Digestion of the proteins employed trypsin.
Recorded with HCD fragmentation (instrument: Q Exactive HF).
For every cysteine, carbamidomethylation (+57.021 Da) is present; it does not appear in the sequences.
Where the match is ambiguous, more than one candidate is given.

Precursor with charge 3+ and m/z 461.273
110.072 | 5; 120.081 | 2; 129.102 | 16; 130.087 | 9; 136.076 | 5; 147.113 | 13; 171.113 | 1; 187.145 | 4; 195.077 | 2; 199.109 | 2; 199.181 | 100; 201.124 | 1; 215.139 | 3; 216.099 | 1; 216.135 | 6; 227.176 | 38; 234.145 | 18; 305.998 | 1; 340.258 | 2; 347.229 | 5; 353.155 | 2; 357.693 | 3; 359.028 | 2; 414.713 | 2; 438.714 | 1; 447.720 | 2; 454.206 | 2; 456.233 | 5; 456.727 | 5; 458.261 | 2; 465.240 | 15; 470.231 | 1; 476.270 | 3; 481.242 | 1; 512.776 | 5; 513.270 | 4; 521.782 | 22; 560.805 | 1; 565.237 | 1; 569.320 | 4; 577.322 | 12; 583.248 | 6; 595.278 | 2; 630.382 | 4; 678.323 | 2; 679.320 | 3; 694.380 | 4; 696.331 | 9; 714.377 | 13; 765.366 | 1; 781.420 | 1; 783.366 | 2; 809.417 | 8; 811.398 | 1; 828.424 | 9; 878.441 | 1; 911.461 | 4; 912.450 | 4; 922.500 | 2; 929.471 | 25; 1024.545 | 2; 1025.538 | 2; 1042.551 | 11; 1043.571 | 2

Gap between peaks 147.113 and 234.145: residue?
The residue mass of serine (S) is 87.032, which matches the gap of 87.032.

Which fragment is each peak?
199.181 [a2]; 227.176 [b2]; 929.471 [y8]; 521.782 [y9 2+]; 234.145 [y2]; 129.102 [y1-H2O]; 465.240 [y8 2+]; 714.377 [y6]; 147.113 [y1]; 577.322 [y5]; 1042.551 [y9]; 130.087 [y1-NH3]; 828.424 [y7]; 216.135 [y2-H2O]; 347.229 [y3]; 456.727 [y8-NH3 2+]; 512.776 [y9-H2O 2+]; 110.072 [H immonium]; 456.233 [y8-H2O 2+]; 911.461 [y8-H2O]; 569.320 [y10-H2O 2+]; 187.145 [int LT-CO]; 912.450 [y8-NH3]; 513.270 [y9-NH3 2+]; 215.139 [int LT]; 357.693 [y6 2+]; 476.270 [y4]; 414.713 [y7 2+]; 340.258 [b3]; 458.261 [y4-H2O]; 1025.538 [y9-NH3]; 454.206 [int TNHT]; 353.155 [int TNH]; 1024.545 [y9-H2O]; 811.398 [y7-NH3]; 201.124 [int IS]; 216.099 [int TN]; 481.242 [int HTEI]

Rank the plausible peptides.
LLILTNHTEISK [0.99]

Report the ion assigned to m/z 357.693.
m/z 357.693 is y6 2+: the last 6 residues (HTEISK), charge 2+.

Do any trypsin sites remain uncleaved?
Count: 0.

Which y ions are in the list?
y1, y2, y3, y4, y5, y6, y7, y8 and y9.